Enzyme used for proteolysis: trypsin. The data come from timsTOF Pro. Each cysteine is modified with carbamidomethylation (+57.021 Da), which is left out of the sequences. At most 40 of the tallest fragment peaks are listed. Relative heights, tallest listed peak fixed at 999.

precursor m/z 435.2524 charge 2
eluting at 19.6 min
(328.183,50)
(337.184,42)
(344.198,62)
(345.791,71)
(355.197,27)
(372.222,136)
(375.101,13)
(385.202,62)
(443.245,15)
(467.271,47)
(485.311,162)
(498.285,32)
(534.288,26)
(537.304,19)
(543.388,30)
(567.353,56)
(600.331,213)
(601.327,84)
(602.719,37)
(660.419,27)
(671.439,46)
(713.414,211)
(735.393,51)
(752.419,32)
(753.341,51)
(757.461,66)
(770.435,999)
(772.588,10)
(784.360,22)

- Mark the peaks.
  y3 = 372.222, y5 = 600.331, y6 = 713.414, y7 = 770.435, b4 = 385.202, b5 = 498.285, y3-17 = 355.197, y7-18 = 752.419

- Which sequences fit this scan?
  VGIDLPQK
Chance of being right: 99%
Alternatives: -

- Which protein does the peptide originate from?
  Phosphoglycerate kinase (PDIGIT_LOCUS637, A0A9W4U2F6), residues 177 to 184.